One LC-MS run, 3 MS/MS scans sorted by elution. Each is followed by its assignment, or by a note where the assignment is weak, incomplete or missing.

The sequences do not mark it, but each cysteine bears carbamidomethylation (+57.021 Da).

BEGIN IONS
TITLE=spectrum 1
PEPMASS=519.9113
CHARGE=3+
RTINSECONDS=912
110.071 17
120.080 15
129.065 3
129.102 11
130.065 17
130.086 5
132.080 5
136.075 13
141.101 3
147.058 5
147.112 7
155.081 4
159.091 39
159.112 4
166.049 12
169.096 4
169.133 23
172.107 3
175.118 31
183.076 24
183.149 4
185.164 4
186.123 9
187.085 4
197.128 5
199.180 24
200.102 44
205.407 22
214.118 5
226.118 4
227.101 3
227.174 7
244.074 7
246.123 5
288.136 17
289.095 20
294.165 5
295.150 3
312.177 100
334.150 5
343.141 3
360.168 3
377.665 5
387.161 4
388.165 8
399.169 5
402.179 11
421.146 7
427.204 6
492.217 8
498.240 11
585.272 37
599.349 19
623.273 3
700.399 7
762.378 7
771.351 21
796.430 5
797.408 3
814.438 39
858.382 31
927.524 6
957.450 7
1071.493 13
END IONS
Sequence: not identified
Measured neutral mass: 1556.712 Da

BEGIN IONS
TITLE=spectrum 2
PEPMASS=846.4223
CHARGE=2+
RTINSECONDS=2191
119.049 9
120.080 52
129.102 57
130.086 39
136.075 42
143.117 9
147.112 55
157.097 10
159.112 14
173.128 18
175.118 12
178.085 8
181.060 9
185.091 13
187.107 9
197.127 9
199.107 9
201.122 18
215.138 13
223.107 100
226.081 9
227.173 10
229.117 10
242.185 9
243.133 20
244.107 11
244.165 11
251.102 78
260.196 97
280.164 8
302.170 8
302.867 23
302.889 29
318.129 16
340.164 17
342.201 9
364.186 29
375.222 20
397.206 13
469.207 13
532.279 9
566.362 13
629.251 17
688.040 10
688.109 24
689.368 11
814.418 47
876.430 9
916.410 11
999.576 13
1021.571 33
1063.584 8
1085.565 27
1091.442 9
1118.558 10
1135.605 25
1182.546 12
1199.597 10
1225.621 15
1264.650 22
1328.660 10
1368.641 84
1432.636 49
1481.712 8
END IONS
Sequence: SYLENPAFM(ox)LLDLK + a sodium ion in place of a proton (+21.982 Da) (site open)
ID confidence: 0.85
Taxon: Mus musculus
Measured neutral mass: 1690.830 Da
Explained peaks: imm. F (120.080) | y1-H2O (129.102) | y1-NH3 (130.086) | imm. Y (136.075) | y1 (147.112) | int(LD-CO) (201.122) | a2 (223.107) | int(LL) (227.173) | int(LD) (229.117) | y2-H2O (242.185) | b2 (251.102) | y2 (260.196) | int(LLD) (342.201) | b3 (364.186) | y3 (375.222) | b5 (629.251) | int(PAFM(ox)LL) (689.368) | p-CH4SO^2 (814.418) | y9 (1063.584) | b9 (1091.442) | y11-CH4SO (1264.650) | b12-CH4SO (1368.641) | b12 (1432.636)

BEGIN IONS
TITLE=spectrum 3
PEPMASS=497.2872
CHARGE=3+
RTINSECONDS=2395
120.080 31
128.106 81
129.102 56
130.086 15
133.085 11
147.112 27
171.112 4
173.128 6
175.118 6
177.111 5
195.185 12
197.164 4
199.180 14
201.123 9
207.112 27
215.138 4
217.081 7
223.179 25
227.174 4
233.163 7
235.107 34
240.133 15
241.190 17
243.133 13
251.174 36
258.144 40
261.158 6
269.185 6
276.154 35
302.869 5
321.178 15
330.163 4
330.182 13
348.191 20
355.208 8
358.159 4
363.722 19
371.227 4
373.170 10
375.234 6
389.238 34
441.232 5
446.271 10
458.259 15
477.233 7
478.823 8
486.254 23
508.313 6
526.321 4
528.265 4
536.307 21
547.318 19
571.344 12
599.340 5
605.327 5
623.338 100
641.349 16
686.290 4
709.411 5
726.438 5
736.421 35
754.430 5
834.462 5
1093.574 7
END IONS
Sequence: (ac)-ILKEDILSFLEK
ID confidence: 0.85
Monoisotopic mass: 1488.8439 Da
Error: -2.8 ppm
Bonds covered: 10 of 11
Taxon: Mus musculus
Measured neutral mass: 1488.840 Da
Explained peaks: imm. F (120.080) | a1 (128.106) | y1-H2O (129.102) | y1-NH3 (130.086) | y1 (147.112) | int(LS-CO) (173.128) | int(IL-CO) (199.180) | int(LS) (201.123) | int(SF-CO) (207.112) | int(LE-CO) (215.138) | int(IL) (227.174) | int(FL-CO) (233.163) | int(SF) (235.107) | a2 (241.190) | int(LE) (243.133) | b2-H2O (251.174) | y2-H2O (258.144) | int(FL) (261.158) | b2 (269.185) | y2 (276.154) | b5^2 (321.178) | int(LSF-H2O) (330.182) | int(LSF) (348.191) | int(EDI) (358.159) | y3-H2O (371.227) | int(KED) (373.170) | y3 (389.238) | int(SFLE) (477.233) | int(LKED) (486.254) | b4-H2O (508.313) | b4 (526.321) | y4 (536.307) | b10-NH3^2 (599.340) | y5-H2O (605.327) | y5 (623.338) | b5 (641.349) | a6 (726.438) | y6 (736.421) | b6 (754.430) | y9 (1093.574)

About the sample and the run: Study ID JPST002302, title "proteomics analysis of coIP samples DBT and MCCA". Species sampled: Mus musculus. Cleaved with trypsin. Peptides were fragmented with HCD and the spectra were recorded on Q Exactive.